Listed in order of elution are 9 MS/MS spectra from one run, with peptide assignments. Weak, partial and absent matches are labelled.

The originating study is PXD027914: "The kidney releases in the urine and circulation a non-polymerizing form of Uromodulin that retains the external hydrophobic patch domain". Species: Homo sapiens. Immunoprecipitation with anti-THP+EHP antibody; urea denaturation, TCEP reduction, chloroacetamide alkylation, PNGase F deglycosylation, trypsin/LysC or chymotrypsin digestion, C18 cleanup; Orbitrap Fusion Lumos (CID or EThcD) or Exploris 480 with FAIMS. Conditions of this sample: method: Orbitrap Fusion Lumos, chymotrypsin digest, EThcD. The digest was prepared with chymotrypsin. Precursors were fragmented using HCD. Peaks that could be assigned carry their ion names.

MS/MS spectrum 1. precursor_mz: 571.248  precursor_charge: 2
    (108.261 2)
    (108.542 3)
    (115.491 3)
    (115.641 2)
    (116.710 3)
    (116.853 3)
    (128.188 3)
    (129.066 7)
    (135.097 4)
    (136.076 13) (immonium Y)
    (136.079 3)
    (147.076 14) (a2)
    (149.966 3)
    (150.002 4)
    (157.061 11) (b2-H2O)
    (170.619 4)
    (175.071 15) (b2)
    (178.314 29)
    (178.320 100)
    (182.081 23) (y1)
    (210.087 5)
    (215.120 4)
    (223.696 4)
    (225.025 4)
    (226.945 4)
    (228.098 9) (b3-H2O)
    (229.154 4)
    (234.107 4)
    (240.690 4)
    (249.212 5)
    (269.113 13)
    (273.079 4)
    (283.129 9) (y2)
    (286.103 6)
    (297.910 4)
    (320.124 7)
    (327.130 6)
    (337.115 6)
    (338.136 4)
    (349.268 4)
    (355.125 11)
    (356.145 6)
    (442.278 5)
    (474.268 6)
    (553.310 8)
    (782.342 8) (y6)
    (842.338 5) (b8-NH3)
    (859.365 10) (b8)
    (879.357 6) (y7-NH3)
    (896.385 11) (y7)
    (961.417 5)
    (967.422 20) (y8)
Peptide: SSANNRDNTY - very high, 99%
Chemical formula: C44H68N16O20; Backbone bonds with an ion: 5 of 9; Residues the ladder does not order: N5-N8

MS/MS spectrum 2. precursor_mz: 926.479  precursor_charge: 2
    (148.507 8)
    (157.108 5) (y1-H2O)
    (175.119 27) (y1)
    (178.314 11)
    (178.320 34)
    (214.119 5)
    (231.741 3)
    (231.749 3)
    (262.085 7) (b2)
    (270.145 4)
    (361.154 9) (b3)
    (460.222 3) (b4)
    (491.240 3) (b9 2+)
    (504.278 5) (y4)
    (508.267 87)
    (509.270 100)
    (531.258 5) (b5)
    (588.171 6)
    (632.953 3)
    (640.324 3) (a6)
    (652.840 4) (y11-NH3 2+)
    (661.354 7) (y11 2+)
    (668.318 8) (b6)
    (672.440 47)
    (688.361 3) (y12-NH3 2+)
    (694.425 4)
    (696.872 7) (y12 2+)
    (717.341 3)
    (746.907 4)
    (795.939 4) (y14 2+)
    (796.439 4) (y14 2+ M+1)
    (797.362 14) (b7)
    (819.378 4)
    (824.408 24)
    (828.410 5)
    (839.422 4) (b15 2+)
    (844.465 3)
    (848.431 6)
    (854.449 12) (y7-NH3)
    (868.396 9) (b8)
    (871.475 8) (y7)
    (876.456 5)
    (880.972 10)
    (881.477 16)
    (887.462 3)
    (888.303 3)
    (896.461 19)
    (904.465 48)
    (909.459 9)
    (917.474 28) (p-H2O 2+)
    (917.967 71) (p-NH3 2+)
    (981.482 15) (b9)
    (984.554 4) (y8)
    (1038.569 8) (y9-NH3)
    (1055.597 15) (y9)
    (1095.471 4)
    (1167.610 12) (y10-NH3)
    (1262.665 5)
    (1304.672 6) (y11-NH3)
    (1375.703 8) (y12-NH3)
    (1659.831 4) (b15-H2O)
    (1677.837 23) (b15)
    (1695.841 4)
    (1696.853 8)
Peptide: TC[Carbamidomethyl]VVAHEALPNRVTER - very high, 99%
Chemical formula: C77H130N26O25S; Backbone bonds with an ion: 10 of 15; Residues the ladder does not order: T1-C2, P10-R12, V13-E15

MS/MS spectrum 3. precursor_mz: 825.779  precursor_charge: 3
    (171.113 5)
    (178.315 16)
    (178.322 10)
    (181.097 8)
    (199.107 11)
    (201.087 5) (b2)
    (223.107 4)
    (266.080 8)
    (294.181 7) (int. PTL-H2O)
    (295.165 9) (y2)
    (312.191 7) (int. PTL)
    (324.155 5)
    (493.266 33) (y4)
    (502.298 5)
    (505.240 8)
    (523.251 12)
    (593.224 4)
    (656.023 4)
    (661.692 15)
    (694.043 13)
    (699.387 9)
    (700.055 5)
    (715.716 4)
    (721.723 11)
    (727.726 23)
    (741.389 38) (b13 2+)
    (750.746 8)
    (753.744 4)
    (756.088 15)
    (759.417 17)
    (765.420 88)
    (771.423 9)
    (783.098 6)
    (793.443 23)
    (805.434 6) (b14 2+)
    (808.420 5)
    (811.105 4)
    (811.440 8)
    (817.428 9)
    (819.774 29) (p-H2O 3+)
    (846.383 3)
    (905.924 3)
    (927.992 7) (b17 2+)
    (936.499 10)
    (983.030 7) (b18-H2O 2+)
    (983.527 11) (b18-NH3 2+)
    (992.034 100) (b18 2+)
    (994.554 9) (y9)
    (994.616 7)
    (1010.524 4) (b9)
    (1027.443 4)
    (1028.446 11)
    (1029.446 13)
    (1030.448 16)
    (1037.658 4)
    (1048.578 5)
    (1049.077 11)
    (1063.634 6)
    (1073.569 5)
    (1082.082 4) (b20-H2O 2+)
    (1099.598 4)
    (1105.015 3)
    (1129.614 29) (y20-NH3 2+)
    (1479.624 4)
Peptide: EALPNRVTERTVDKSTGKPTLY - high, 90%
Chemical formula: C107H179N31O36; Backbone bonds with an ion: 7 of 21; Residues the ladder does not order: E1-A2, L3-E9, R10-D13, S15-G17, P19-T20, L21-Y22

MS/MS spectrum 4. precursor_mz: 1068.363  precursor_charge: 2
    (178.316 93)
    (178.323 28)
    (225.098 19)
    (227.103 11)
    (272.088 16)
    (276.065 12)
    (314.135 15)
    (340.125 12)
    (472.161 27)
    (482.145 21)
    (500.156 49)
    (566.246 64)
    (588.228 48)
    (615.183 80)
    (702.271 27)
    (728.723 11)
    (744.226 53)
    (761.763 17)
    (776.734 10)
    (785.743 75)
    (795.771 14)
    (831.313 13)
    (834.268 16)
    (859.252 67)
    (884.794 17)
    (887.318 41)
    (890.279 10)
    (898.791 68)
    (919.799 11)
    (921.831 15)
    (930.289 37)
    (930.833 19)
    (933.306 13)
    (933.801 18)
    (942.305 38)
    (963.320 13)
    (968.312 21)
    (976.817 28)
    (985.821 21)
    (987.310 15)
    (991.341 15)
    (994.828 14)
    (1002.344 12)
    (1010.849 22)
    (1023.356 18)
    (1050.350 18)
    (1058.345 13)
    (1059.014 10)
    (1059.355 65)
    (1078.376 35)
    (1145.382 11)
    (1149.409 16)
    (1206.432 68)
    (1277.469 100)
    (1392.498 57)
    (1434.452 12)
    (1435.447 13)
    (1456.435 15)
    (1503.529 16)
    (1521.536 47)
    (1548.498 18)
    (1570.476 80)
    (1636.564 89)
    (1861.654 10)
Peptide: no peptide assigned

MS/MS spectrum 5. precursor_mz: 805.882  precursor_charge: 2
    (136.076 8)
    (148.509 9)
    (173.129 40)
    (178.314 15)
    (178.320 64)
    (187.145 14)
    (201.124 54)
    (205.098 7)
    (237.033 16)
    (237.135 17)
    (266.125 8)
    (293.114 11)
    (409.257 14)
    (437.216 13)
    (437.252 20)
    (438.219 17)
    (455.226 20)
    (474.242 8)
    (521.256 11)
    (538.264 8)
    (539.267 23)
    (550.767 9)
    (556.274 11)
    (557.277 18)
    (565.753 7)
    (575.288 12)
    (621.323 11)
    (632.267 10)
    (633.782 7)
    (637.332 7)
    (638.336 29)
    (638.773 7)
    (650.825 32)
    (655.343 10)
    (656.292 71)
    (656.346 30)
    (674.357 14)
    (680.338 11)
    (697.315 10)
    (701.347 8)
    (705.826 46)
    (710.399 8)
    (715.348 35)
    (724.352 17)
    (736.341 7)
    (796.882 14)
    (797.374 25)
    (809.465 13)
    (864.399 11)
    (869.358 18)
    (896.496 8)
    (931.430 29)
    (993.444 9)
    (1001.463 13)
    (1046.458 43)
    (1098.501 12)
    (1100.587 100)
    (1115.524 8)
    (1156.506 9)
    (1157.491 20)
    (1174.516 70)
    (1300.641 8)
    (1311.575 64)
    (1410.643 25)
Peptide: unassigned

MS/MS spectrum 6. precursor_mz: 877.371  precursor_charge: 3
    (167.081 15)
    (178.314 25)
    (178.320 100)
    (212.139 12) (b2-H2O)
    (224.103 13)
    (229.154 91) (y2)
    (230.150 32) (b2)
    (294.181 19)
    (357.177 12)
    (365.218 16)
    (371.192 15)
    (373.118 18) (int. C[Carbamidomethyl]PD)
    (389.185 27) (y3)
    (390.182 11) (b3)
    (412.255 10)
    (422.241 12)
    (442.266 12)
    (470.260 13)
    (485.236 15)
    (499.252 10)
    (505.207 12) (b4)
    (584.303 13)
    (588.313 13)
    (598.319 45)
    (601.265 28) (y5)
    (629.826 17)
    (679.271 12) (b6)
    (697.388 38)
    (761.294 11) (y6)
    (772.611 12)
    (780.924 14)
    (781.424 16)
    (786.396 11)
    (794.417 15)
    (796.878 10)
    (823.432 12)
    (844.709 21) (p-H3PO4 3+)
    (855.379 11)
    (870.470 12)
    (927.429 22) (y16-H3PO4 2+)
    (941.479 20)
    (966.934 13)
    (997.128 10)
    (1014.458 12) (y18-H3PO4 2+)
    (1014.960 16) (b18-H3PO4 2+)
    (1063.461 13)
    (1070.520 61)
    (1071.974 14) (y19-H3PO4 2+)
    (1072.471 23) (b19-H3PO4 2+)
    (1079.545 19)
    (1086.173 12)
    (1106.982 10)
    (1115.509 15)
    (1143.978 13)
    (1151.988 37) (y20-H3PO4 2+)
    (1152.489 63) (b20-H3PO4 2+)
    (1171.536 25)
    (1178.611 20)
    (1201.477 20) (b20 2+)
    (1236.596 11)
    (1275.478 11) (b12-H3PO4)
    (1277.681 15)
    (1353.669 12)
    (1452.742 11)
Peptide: TKC[Carbamidomethyl]DSSPDS[Phospho]AEDVRKLC[Carbamidomethyl]PDC[Carbamidomethyl]PL - moderate, 75%

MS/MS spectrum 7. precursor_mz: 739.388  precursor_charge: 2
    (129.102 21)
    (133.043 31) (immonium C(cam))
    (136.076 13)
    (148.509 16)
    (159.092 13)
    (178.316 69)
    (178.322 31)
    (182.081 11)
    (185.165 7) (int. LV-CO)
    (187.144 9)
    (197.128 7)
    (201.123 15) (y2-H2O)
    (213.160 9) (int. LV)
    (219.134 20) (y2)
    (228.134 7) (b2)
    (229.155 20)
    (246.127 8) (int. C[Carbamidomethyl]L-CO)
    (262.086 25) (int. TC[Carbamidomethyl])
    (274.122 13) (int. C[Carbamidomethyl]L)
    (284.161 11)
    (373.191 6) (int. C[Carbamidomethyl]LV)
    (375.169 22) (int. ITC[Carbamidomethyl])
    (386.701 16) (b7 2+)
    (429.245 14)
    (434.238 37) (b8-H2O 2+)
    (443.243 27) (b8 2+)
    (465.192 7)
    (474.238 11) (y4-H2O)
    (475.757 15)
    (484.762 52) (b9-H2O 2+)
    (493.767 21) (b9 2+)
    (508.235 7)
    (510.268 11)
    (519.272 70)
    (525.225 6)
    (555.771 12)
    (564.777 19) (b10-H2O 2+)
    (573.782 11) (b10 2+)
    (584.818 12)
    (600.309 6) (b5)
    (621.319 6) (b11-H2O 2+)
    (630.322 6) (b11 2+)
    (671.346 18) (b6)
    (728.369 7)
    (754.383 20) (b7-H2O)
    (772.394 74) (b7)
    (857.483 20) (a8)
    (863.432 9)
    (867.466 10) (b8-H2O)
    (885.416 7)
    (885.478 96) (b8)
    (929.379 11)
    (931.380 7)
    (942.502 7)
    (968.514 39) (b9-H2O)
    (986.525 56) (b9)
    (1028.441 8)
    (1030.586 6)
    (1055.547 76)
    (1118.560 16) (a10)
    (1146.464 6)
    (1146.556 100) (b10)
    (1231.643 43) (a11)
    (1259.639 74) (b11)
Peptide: NLRESATITC[Carbamidomethyl]LVT - very high, 99%
Chemical formula: C61H108N18O22S; Backbone bonds with an ion: 8 of 12; Residues the ladder does not order: N1-L2, R3-S5, V12-T13

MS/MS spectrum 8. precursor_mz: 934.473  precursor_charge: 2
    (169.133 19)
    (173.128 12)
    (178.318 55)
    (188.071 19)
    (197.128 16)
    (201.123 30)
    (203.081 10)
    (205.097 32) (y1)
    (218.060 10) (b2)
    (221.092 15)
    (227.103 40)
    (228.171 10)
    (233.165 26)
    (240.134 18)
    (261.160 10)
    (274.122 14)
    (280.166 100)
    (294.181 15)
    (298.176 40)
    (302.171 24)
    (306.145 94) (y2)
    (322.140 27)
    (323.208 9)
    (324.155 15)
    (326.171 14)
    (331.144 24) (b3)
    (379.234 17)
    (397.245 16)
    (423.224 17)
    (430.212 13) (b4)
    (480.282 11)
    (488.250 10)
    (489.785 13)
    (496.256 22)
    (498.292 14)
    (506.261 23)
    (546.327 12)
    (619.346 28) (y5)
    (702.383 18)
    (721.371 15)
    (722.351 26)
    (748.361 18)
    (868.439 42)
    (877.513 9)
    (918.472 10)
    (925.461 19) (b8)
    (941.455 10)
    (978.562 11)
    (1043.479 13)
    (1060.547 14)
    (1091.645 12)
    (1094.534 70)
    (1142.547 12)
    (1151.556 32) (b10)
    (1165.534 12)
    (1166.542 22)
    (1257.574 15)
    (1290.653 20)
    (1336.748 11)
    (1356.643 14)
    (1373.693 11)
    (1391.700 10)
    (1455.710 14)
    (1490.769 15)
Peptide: GC[Carbamidomethyl]LVKGYFPEPVTLTW picked at isotope +1 - high, 90%
Chemical formula: C89H131N19O23S; Backbone bonds with an ion: 8 of 15; Residues the ladder does not order: G1-C2, K5-F8, P9-E10, V12-L14

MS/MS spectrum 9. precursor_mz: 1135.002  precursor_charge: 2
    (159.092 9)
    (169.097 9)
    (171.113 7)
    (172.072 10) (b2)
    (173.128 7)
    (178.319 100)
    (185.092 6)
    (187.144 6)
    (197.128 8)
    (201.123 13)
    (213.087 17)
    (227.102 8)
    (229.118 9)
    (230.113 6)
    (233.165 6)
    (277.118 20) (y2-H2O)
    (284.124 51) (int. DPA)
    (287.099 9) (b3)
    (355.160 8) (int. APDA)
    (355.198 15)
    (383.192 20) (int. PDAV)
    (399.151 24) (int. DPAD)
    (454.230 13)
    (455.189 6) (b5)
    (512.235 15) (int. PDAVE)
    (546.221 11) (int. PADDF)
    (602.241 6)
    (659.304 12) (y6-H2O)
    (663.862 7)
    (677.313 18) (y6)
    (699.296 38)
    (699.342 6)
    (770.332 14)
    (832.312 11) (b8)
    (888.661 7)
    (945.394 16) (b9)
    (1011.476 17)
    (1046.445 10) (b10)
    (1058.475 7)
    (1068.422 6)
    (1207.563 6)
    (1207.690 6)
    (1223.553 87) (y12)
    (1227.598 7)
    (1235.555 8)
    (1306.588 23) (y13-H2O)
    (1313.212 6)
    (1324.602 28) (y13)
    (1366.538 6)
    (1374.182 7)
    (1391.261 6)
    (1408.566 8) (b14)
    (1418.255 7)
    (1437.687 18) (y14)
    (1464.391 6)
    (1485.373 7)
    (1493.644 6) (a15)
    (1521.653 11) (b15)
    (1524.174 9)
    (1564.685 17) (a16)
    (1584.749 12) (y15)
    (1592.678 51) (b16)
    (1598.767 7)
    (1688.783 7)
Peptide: NGDPADDFLTPDGALAPDAVEF, carrying a sodium ion in place of a proton (+21.982 Da) at an undetermined site - low, 40%